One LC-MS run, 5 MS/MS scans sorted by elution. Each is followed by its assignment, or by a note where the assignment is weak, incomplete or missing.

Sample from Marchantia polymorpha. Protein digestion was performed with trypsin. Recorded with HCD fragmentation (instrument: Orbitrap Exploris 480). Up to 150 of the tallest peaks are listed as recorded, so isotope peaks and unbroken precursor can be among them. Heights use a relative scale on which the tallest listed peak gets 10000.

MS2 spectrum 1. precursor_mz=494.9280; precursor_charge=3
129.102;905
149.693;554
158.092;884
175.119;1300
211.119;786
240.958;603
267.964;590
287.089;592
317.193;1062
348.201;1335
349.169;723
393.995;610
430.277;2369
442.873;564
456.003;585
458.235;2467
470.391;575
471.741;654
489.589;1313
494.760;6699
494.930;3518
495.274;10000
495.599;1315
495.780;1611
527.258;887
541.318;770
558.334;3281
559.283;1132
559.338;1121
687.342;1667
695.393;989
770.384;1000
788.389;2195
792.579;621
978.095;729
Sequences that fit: {"RVSDTQTHQIAAR": 0.99}
Mods: none
Precursor error: -5.2 ppm
Protein: CWF21 domain-containing protein (AXG93_517s1310, A0A176VLH2)
Residues: 111-123
Neutral mass: 1481.762 Da
Matched peaks:
mz,ion
175.119,y1
317.193,y3
430.277,y4
558.334,y5
695.393,y6
348.201,y6²⁺
458.235,b4
559.283,b5
687.342,b6
788.389,b7
527.258,b9²⁺
158.092,y1-NH3
770.384,b7-H2O
494.930,precursor³⁺
559.338,y5+i

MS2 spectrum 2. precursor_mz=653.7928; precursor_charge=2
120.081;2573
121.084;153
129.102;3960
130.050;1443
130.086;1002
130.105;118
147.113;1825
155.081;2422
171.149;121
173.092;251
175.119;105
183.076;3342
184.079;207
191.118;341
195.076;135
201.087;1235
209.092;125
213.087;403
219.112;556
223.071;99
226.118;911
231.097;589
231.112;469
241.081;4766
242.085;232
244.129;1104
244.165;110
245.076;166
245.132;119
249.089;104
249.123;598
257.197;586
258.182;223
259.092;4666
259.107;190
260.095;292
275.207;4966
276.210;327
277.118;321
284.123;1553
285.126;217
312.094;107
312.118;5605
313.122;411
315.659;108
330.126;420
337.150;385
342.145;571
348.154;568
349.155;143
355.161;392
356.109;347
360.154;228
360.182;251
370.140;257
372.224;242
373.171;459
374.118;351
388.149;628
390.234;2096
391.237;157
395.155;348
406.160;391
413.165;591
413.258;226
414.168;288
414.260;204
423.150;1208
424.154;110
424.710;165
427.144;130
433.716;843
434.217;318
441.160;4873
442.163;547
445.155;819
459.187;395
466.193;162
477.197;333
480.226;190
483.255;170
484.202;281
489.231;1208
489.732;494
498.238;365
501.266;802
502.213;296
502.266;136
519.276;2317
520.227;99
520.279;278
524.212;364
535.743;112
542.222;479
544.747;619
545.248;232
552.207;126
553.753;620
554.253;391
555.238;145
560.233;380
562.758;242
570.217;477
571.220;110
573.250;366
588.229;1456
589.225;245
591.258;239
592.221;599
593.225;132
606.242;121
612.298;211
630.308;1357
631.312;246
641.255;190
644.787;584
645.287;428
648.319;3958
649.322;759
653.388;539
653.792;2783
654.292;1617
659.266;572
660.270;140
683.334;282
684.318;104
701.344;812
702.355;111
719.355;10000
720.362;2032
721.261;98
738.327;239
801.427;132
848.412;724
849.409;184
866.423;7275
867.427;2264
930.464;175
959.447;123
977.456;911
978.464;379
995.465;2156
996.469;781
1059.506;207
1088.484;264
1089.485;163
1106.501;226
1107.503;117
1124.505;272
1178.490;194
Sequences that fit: {"EAEE(-18.01)FAEEDKK": 0.70, "EAE(-18.01)EFAEEDKK": 0.20}
Protein: Uncharacterized protein (AXG93_4324s1140, A0A176VZV9)
Residues: 547-557
Neutral mass: 1305.571 Da
Matched peaks (best match):
mz,ion
147.113,y1
275.207,y2
390.234,y3
519.276,y4
648.319,y5
719.355,y6
360.182,y6²⁺
866.423,y7
433.716,y7²⁺
977.456,y8
489.231,y8²⁺
1106.501,y9
553.753,y9²⁺
201.087,b2
330.126,b3
441.160,b4
588.229,b5
659.266,b6
129.102,y1-H2O
130.086,y1-NH3
257.197,y2-H2O
258.182,y2-NH3
372.224,y3-H2O
501.266,y4-H2O
630.308,y5-H2O
315.659,y5-H2O²⁺
701.344,y6-H2O
848.412,y7-H2O
424.710,y7-H2O²⁺
959.447,y8-H2O
480.226,y8-H2O²⁺
1088.484,y9-H2O
544.747,y9-H2O²⁺
183.076,b2-H2O
312.118,b3-H2O
423.150,b4-H2O
570.217,b5-H2O
641.255,b6-H2O
173.092,a2
413.165,a4
560.233,a5
644.787,precursor-H2O²⁺
653.792,precursor²⁺
191.118,internal FA-CO
213.087,internal EE(-18.01)-CO
219.112,internal FA
223.071,internal EE(-18.01)-H2O
231.097,internal EE-CO
231.112,internal E(-18.01)F-CO
241.081,internal EE(-18.01)
244.129,internal DK
245.076,internal ED
259.092,internal EE
259.107,internal E(-18.01)F
348.154,internal FAE
355.161,internal EDK-H2O
356.109,internal EED-H2O
370.140,internal EE(-18.01)F-H2O
373.171,internal EDK
374.118,internal EED
388.149,internal EE(-18.01)F
445.155,internal AEED
459.187,internal AEE(-18.01)F
477.197,internal FAEE
502.213,internal EEDK
120.081,immonium F
121.084,immonium F+i
130.105,y1-H2O+i
184.079,b2-H2O+i
242.085,internal EE(-18.01)+i
245.132,internal DK+i
260.095,internal EE+i
276.210,y2+i
313.122,b3-H2O+i
349.155,internal FAE+i
391.237,y3+i
414.168,a4+i
424.154,b4-H2O+i
434.217,y7²⁺+i
442.163,b4+i
489.732,y8²⁺+i
502.266,y4-H2O+i
520.279,y4+i
545.248,y9-H2O²⁺+i
554.253,y9²⁺+i
571.220,b5-H2O+i
631.312,y5-H2O+i
645.287,precursor-H2O²⁺+i
649.322,y5+i
654.292,precursor²⁺+i
660.270,b6+i
720.362,y6+i
849.409,y7-H2O+i
867.427,y7+i
978.464,y8+i
1089.485,y9-H2O+i
1107.503,y9+i

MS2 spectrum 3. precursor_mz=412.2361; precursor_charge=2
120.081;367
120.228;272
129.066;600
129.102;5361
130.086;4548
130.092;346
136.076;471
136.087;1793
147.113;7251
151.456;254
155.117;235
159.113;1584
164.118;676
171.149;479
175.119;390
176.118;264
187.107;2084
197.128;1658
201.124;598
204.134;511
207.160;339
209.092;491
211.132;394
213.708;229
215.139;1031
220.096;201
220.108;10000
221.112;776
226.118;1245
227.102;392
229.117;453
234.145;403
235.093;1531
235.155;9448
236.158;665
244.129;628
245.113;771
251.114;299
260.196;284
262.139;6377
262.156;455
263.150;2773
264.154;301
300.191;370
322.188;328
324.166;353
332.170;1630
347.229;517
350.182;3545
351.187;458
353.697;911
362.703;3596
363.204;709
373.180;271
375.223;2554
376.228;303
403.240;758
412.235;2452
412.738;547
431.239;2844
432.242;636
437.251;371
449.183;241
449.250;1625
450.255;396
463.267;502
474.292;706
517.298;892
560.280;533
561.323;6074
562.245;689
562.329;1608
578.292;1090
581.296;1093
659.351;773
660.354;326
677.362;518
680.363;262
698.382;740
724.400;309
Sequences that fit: {"(+26.02)-VHSVIDK": 0.85}
Mods: an acetaldehyde adduct on the N-terminus
Precursor error: -2.8 ppm
Neutral mass: 822.458 Da
Matched peaks:
mz,ion
147.113,y1
262.139,y2
375.223,y3
474.292,y4
561.323,y5
698.382,y6
263.150,b2
350.182,b3
449.250,b4
677.362,b6
129.102,y1-H2O
130.086,y1-NH3
244.129,y2-H2O
245.113,y2-NH3
332.170,b3-H2O
431.239,b4-H2O
659.351,b6-H2O
235.155,a2
322.188,a3
412.235,precursor²⁺
159.113,internal SV-CO
187.107,internal SV
201.124,internal ID-CO
229.117,internal ID
300.191,internal SVI
324.166,internal HSV
437.251,internal HSVI
236.158,a2+i
264.154,b2+i
351.187,b3+i
376.228,y3+i
412.738,precursor²⁺+i
432.242,b4-H2O+i
450.255,b4+i
562.329,y5+i
660.354,b6-H2O+i

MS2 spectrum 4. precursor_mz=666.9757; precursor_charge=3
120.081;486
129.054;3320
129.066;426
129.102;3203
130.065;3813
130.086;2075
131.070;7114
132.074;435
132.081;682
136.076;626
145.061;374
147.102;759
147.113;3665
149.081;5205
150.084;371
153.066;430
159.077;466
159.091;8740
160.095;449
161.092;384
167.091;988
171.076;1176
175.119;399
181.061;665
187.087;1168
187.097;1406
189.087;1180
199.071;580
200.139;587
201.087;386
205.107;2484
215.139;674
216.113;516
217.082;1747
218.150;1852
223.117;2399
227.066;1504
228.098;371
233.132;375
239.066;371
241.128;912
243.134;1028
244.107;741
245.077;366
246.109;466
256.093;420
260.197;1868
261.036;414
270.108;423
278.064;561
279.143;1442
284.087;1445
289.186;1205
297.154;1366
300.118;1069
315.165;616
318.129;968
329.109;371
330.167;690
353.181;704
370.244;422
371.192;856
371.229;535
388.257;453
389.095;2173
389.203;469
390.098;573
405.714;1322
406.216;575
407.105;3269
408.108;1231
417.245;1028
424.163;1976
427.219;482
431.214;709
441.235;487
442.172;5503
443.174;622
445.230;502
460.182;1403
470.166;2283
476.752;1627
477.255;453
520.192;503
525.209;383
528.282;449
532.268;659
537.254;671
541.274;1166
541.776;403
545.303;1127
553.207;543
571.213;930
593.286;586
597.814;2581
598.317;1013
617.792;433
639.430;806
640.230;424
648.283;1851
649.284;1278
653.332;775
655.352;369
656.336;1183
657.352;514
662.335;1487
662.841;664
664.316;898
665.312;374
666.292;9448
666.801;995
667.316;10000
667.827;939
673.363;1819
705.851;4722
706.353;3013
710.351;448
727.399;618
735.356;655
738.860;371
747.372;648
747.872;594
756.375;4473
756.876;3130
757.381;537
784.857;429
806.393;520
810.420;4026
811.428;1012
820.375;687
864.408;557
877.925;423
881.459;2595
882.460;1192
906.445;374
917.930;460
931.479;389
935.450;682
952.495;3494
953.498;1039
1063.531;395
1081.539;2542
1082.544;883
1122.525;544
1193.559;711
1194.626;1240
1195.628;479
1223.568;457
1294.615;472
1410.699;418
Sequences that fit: {"EN(+0.98)GWTSELEAAHQQGAAAK": 0.90}
Mods: deamidation on N2
Precursor error: -1.3 ppm
Protein: Remorin C-terminal domain-containing protein (AXG93_4332s1040, A0A176W2E2)
Residues: 295-313
Neutral mass: 1997.905 Da
Matched peaks:
mz,ion
147.113,y1
218.150,y2
289.186,y3
417.245,y5
545.303,y6
673.363,y7
810.420,y8
405.714,y8²⁺
881.459,y9
441.235,y9²⁺
952.495,y10
476.752,y10²⁺
1081.539,y11
541.274,y11²⁺
1194.626,y12
597.814,y12²⁺
662.335,y13²⁺
1410.699,y14
705.851,y14²⁺
756.375,y15²⁺
877.925,y17²⁺
245.077,b2
129.102,y1-H2O
130.086,y1-NH3
200.139,y2-H2O
528.282,y6-NH3
656.336,y7-NH3
1063.531,y11-H2O
532.268,y11-H2O²⁺
653.332,y13-H2O²⁺
747.372,y15-H2O²⁺
227.066,b2-H2O
284.087,b3-H2O
470.166,b4-H2O
571.213,b5-H2O
217.082,a2
129.066,internal GA
161.092,internal TS-CO
171.076,internal TS-H2O
189.087,internal TS
201.087,internal EA
215.139,internal EL-CO
216.113,internal GW-CO
243.134,internal EL
244.107,internal GW
300.118,internal TSE-H2O
318.129,internal TSE
330.167,internal SEL
431.214,internal TSEL
460.182,internal N(+0.98)GWT
159.091,immonium W
160.095,immonium W+i
406.216,y8²⁺+i
477.255,y10²⁺+i
541.776,y11²⁺+i
598.317,y12²⁺+i
662.841,y13²⁺+i
706.353,y14²⁺+i
747.872,y15-H2O²⁺+i
756.876,y15²⁺+i
757.381,y15²⁺+2i
811.428,y8+i
882.460,y9+i
953.498,y10+i
1082.544,y11+i
1195.628,y12+i

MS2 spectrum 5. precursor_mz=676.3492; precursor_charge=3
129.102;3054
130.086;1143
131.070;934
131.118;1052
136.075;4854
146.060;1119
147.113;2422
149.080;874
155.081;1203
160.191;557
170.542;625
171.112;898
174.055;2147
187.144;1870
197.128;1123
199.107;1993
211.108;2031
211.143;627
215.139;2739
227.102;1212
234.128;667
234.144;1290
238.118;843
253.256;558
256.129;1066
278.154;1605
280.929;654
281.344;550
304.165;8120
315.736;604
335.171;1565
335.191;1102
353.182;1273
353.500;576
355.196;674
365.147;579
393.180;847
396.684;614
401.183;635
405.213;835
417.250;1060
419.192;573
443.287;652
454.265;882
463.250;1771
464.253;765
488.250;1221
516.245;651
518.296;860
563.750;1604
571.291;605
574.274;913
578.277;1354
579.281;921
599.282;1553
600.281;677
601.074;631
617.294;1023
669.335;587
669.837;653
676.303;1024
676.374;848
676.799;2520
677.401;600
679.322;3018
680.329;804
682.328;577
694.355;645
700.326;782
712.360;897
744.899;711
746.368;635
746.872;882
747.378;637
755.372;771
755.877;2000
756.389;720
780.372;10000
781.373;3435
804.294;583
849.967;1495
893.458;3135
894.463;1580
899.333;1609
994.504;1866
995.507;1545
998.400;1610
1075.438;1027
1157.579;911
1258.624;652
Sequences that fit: {"LW(+3.99)ITPGPTYTITTDQTSK": 0.90}
Mods: oxidation to kynurenine on W2
Precursor error: -0.1 ppm
Neutral mass: 2026.026 Da
Matched peaks:
mz,ion
147.113,y1
234.144,y2
335.191,y3
463.250,y4
578.277,y5
679.322,y6
780.372,y7
893.458,y8
994.504,y9
1258.624,y11
755.372,y14²⁺
304.165,b2
417.250,b3
518.296,b4
129.102,y1-H2O
130.086,y1-NH3
669.335,y12-H2O²⁺
746.368,y14-H2O²⁺
155.081,internal PG
171.112,internal TP-CO
187.144,internal IT-CO
197.128,internal IT-H2O
199.107,internal TP
215.139,internal IT
238.118,internal TPG-H2O
256.129,internal TPG
353.182,internal TPGP
405.213,internal W(+3.99)IT
419.192,internal GPTY
516.245,internal PGPTY
617.294,internal PGPTYT
136.075,immonium Y
464.253,y4+i
579.281,y5+i
669.837,y12-H2O²⁺+i
680.329,y6+i
746.872,y14-H2O²⁺+i
747.378,y14-H2O²⁺+2i
781.373,y7+i
894.463,y8+i
995.507,y9+i